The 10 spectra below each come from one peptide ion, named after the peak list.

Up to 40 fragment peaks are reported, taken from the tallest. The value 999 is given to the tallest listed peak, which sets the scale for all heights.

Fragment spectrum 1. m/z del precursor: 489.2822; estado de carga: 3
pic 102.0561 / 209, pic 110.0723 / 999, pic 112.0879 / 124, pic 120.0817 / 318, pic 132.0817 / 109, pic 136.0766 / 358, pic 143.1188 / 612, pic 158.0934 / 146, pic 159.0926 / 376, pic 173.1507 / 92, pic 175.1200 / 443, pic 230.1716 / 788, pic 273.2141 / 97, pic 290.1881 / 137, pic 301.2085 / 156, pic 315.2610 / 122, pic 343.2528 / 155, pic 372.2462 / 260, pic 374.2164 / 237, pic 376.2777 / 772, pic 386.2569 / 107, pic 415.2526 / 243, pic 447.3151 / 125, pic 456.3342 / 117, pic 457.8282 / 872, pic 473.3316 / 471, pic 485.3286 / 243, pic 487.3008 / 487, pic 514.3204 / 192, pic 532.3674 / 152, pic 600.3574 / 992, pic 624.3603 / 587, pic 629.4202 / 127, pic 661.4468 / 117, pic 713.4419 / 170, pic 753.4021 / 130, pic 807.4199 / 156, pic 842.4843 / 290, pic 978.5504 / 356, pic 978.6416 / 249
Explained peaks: y1 at 175.1200 | y3 at 374.2164 | y4 at 487.3008 | y5 at 624.3603 | y6 at 753.4021 | b1 at 301.2085 | b2 at 372.2462 | b3 at 485.3286 | b4 at 600.3574 | b5 at 713.4419 | b6 at 842.4843 | y1-NH3 at 158.0934 | a1 at 273.2141 | Imm-E at 102.0561 | Imm-H at 110.0723 | Imm-R-NH3 at 112.0879 | cleaved tag at 230.1716
Likeliest peptide: [TMT6plex]-AALDLEHLQAR, 99%
Species: Cupriavidus necator

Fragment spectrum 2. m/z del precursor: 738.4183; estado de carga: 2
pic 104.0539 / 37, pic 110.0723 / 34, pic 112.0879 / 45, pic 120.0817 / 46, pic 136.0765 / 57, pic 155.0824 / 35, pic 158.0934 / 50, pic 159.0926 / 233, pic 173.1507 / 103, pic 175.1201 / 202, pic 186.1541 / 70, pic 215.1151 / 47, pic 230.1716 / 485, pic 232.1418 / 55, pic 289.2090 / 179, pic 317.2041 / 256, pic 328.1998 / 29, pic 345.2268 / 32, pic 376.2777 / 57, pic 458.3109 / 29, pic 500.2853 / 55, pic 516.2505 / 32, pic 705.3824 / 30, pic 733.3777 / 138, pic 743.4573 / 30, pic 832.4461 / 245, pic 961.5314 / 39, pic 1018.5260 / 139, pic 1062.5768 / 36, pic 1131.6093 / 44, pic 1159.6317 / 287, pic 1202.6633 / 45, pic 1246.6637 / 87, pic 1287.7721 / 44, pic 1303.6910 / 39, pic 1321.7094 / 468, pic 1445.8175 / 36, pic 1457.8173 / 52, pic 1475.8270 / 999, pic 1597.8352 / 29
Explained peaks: y1 at 175.1201 | y2 at 232.1418 | y3 at 345.2268 | y4 at 458.3109 | y6 at 743.4573 | y8 at 961.5314 | y9 at 1062.5768 | y10 at 1159.6317 | b1 at 317.2041 | b5 at 733.3777 | b6 at 832.4461 | b7 at 1018.5260 | b8 at 1131.6093 | y1-NH3 at 158.0934 | y2-NH3 at 215.1151 | y3-NH3 at 328.1998 | a1 at 289.2090 | a5 at 705.3824 | prec at 1475.8270 | internal-PTSMV at 516.2505 | Imm-M at 104.0539 | Imm-R-NH3 at 112.0879 | Imm-W at 159.0926 | cleaved tag at 230.1716
Likeliest peptide: [TMT6plex]-SPTSMVWLIGR, 99%
Species: Cupriavidus necator

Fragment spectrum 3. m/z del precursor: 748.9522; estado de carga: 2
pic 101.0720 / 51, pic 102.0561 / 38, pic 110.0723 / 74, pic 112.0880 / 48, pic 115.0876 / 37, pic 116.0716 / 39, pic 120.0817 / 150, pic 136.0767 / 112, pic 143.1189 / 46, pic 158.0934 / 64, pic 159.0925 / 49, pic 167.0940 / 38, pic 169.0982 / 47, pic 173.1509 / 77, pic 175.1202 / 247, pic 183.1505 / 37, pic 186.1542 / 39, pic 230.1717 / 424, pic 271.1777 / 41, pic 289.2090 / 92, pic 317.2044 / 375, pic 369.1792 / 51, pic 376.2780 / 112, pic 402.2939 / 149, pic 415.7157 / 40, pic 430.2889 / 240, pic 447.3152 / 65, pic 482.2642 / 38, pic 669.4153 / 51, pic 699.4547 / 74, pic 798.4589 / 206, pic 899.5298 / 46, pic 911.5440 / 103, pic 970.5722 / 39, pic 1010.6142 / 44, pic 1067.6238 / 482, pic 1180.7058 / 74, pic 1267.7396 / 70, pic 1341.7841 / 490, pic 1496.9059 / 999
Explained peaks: y1 at 175.1202 | y6 at 699.4547 | y8 at 899.5298 | y9 at 970.5722 | y10 at 1067.6238 | y11 at 1180.7058 | b1 at 317.2044 | b2 at 430.2889 | b5 at 669.4153 | b6 at 798.4589 | b7 at 911.5440 | b8 at 1010.6142 | y1-NH3 at 158.0934 | y2-NH3 at 271.1777 | a1 at 289.2090 | a2 at 402.2939 | prec at 1496.9059 | internal-PA at 169.0982 | internal-PAAE at 369.1792 | internal-PAAEL at 482.2642 | Imm-Q at 101.0720 | Imm-E at 102.0561 | Imm-R-NH3 at 112.0880 | cleaved tag at 230.1717
Likeliest peptide: [TMT6plex]-SLPAAELVAQLR, 99%
Species: Cupriavidus necator

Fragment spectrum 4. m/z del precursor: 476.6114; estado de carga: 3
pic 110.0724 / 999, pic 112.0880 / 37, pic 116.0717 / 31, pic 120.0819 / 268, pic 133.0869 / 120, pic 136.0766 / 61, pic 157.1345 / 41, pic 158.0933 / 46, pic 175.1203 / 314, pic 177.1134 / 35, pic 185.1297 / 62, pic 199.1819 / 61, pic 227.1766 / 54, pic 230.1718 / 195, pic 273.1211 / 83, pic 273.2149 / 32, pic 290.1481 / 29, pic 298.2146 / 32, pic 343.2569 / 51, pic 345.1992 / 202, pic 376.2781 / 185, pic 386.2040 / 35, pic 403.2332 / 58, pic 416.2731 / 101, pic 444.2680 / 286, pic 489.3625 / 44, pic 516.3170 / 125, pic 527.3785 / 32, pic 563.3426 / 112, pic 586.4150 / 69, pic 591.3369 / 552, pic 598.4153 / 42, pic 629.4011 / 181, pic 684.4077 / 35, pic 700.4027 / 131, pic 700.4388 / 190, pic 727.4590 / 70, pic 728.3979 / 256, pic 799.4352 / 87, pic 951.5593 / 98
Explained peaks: y1 at 175.1203 | y2 at 290.1481 | y3 at 403.2332 | y4 at 516.3170 | y5 at 629.4011 | y6 at 700.4388 | b1 at 345.1992 | b2 at 444.2680 | b3 at 591.3369 | b4 at 728.3979 | b5 at 799.4352 | y1-NH3 at 158.0933 | y2-NH3 at 273.1211 | y3-NH3 at 386.2040 | a2 at 416.2731 | a3 at 563.3426 | a4 at 700.4027 | internal-AL-CO at 157.1345 | internal-AL at 185.1297 | internal-LL-CO at 199.1819 | internal-LL at 227.1766 | internal-ALL at 298.2146 | Imm-H at 110.0724 | Imm-R-NH3 at 112.0880 | Imm-F at 120.0819 | cleaved tag at 230.1718
Likeliest peptide: [TMT6plex]-DVFHALLIDR, 99%
Species: Cupriavidus necator

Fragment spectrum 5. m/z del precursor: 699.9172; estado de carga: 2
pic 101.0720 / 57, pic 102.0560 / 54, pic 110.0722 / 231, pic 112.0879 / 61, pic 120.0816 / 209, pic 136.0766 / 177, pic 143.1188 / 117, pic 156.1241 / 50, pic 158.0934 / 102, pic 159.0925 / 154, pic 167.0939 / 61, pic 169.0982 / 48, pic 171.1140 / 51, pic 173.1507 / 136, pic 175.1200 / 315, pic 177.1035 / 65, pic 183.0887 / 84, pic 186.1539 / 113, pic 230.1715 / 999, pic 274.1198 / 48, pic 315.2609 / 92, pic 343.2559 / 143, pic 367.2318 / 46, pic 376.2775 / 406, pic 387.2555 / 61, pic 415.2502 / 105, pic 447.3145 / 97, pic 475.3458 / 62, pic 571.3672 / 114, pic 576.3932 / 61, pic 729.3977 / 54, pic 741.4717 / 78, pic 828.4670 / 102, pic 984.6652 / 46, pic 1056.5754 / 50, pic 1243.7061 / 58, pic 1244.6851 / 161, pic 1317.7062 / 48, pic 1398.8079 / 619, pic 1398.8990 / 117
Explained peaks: y1 at 175.1200 | y7 at 729.3977 | y8 at 828.4670 | y10 at 1056.5754 | b1 at 343.2559 | b3 at 571.3672 | b5 at 741.4717 | y1-NH3 at 158.0934 | a1 at 315.2609 | Imm-Q at 101.0720 | Imm-R-NH3 at 112.0879 | cleaved tag at 230.1715
Likeliest peptide: [TMT6plex]-LIDVAVAANQR, 99%
Species: Cupriavidus necator

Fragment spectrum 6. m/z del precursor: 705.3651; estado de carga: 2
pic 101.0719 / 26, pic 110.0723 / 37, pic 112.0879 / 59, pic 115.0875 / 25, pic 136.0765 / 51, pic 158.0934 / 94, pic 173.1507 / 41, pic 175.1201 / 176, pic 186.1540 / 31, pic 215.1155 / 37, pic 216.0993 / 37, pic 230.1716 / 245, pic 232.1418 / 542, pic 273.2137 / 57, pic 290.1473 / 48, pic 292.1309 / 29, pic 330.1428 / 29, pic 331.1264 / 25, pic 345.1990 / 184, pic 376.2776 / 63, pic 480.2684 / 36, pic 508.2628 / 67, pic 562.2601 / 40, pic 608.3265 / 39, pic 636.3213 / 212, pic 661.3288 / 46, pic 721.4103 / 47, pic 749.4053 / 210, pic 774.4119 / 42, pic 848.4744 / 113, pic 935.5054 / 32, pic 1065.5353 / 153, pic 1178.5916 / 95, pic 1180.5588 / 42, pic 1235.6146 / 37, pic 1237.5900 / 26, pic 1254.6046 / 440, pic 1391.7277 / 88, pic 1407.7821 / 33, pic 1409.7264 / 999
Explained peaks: y1 at 175.1201 | y2 at 232.1418 | y5 at 562.2601 | y6 at 661.3288 | y7 at 774.4119 | y9 at 1065.5353 | b1 at 345.1990 | b2 at 508.2628 | b3 at 636.3213 | b4 at 749.4053 | b5 at 848.4744 | b6 at 935.5054 | b8 at 1178.5916 | b9 at 1235.6146 | y1-NH3 at 158.0934 | y2-NH3 at 215.1155 | y3-NH3 at 330.1428 | a2 at 480.2684 | a3 at 608.3265 | a4 at 721.4103 | prec at 1409.7264 | internal-SQ at 216.0993 | internal-YQ at 292.1309 | internal-SQD at 331.1264 | Imm-Q at 101.0719 | Imm-R-NH3 at 112.0879 | Imm-Y at 136.0765 | cleaved tag at 230.1716
Likeliest peptide: [TMT6plex]-DYQLVSQDGR, 99%
Species: Cupriavidus necator

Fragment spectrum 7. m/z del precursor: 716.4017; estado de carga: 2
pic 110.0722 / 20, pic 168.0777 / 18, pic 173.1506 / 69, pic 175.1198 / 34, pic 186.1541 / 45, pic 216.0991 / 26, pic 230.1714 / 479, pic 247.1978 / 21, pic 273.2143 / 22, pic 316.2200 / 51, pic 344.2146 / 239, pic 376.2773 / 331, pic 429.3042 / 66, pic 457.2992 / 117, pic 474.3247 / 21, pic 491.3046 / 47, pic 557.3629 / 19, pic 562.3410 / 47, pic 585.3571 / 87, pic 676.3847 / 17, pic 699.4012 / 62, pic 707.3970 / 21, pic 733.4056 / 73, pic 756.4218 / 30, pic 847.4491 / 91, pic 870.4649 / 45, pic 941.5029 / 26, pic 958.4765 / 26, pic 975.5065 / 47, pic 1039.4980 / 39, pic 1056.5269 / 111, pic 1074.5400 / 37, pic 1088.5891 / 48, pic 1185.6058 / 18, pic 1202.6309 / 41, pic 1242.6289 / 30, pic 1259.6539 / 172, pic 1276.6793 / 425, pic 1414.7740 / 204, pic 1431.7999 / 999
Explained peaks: y1 at 376.2773 | y2 at 491.3046 | y3 at 562.3410 | y4 at 676.3847 | y5 at 733.4056 | y6 at 847.4491 | y7 at 975.5065 | y8 at 1088.5891 | b1 at 344.2146 | b2 at 457.2992 | b3 at 585.3571 | b4 at 699.4012 | b5 at 756.4218 | b6 at 870.4649 | b7 at 941.5029 | b8 at 1056.5269 | y7-NH3 at 958.4765 | b8-NH3 at 1039.4980 | a1 at 316.2200 | a2 at 429.3042 | a3 at 557.3629 | prec-H2O²⁺ at 707.3970 | prec at 1431.7999 | cleaved tag at 230.1714
Likeliest peptide: [TMT6plex]-NLQNGNADK[TMT6plex], 99%

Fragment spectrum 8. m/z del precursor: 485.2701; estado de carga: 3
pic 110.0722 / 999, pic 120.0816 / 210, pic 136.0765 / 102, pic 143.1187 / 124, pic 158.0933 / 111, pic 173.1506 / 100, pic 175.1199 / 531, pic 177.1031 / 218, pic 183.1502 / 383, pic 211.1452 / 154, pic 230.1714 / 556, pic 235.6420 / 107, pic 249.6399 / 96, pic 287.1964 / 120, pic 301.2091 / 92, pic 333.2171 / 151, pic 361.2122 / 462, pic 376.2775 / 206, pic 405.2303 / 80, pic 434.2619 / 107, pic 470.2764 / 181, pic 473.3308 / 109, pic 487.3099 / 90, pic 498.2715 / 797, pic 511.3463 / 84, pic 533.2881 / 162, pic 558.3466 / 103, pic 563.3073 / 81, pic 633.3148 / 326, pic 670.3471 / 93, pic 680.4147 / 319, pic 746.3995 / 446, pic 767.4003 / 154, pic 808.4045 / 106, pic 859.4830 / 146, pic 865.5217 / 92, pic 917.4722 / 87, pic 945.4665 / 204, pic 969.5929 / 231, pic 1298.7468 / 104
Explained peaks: y1 at 175.1199 | y5 at 633.3148 | y6 at 746.3995 | y7 at 859.4830 | b1 at 361.2122 | b2 at 498.2715 | b2²⁺ at 249.6399 | y1-NH3 at 158.0933 | a1 at 333.2171 | a2 at 470.2764 | internal-PL-CO at 183.1502 | internal-PL at 211.1452 | Imm-H at 110.0722 | cleaved tag at 230.1714
Likeliest peptide: [TMT6plex]-MHPLLANC[Carbamidomethyl]LR, 99%
Species: Cupriavidus necator

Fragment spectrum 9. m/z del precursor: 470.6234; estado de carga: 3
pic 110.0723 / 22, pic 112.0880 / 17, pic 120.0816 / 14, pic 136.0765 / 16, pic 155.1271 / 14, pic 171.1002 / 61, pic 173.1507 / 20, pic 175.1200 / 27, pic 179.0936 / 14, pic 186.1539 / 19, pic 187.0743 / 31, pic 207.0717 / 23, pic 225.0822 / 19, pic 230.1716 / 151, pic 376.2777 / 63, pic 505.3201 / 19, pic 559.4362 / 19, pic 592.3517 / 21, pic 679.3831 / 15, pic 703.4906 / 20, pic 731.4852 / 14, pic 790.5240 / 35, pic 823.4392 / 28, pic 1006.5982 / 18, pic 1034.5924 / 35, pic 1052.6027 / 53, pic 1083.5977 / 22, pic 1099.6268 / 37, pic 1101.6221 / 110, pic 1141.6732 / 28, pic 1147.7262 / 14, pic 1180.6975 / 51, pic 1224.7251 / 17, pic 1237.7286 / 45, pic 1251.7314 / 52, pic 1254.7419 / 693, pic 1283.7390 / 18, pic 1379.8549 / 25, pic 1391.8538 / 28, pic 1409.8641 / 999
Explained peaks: y1 at 376.2777 | y2 at 505.3201 | y3 at 592.3517 | y4 at 679.3831 | y6 at 823.4392 | b3 at 731.4852 | b6 at 1034.5924 | a1 at 559.4362 | a3 at 703.4906 | a6 at 1006.5982 | prec at 1409.8641 | cleaved tag at 230.1716
Likeliest peptide: [TMT6plex]-K[TMT6plex]GSSSEK[TMT6plex], 90%
Species: Cupriavidus necator

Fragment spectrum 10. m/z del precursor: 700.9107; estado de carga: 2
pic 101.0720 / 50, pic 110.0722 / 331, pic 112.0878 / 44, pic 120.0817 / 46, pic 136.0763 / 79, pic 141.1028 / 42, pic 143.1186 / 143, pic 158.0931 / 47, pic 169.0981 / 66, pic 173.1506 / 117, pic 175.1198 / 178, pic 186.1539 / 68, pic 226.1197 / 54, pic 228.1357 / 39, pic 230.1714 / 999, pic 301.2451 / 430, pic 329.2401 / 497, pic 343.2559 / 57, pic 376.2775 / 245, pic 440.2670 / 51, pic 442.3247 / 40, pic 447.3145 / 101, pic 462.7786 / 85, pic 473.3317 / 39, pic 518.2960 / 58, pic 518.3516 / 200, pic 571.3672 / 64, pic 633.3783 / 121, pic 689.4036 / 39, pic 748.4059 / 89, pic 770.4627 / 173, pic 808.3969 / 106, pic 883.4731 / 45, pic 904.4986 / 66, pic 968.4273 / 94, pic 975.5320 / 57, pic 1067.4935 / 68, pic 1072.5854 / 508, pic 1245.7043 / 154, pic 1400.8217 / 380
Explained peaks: y1 at 376.2775 | y2 at 447.3145 | y3 at 518.3516 | y4 at 633.3783 | y5 at 748.4059 | y7 at 904.4986 | y8 at 975.5320 | y9 at 1072.5854 | b1 at 329.2401 | b7 at 883.4731 | a1 at 301.2451 | prec at 1400.8217 | internal-PAG at 226.1197 | internal-AGV at 228.1357 | cleaved tag at 230.1714
Likeliest peptide: [TMT6plex]-VPAGVDDAAK[TMT6plex], 99%
Species: Cupriavidus necator

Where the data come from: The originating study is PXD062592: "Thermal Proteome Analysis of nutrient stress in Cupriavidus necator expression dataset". This one is from Cupriavidus necator H16. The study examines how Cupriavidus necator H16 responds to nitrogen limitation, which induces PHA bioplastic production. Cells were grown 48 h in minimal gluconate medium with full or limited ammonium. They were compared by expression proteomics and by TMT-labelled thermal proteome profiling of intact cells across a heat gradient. Protein cleavage by trypsin. Data were collected on Q Exactive. Charge deconvolution was applied to those fragments whose charge was readable.